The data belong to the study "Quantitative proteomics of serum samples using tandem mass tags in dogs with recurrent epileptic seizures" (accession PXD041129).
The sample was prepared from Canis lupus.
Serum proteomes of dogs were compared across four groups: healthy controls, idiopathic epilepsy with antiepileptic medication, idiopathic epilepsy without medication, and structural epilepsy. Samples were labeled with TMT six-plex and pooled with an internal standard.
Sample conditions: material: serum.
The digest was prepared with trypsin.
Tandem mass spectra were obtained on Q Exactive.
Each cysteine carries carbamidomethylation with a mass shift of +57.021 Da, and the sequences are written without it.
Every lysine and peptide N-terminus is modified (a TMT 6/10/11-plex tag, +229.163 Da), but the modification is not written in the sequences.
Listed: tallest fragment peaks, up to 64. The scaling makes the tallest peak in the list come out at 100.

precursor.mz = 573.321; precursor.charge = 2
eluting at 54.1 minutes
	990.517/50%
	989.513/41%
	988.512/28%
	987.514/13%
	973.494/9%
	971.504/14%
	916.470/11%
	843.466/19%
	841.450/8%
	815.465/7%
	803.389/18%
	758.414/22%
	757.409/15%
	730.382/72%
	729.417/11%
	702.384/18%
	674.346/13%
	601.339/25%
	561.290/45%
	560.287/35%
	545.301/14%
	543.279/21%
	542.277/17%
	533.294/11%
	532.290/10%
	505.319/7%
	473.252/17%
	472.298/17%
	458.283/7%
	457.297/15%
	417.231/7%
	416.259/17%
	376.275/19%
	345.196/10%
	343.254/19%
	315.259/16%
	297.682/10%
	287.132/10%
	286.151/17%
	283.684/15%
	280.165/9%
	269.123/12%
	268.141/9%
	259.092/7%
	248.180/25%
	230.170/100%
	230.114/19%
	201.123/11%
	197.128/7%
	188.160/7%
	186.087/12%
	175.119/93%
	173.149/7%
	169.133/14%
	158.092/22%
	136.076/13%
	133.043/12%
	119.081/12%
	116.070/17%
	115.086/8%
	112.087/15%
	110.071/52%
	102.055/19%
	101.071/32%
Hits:
1) IEEEIQR	0.99
PTMs: only the fixed ones; Bonds covered: 6 of 6; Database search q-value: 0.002; Precursor neutral mass: 1144.627 Da
Annotation: [(175.12, "y1"), (416.26, "y3"), (545.30, "y4"), (674.35, "y5"), (803.39, "y6"), (343.25, "b1"), (472.30, "b2"), (601.34, "b3"), (730.38, "b4"), (843.47, "b5"), (158.09, "y1-NH3"), (286.15, "y2-NH3"), (315.26, "a1"), (702.38, "a4"), (815.47, "a5"), (101.07, "Imm-Q"), (102.06, "Imm-E"), (112.09, "Imm-R-NH3"), (230.17, "tag ion")]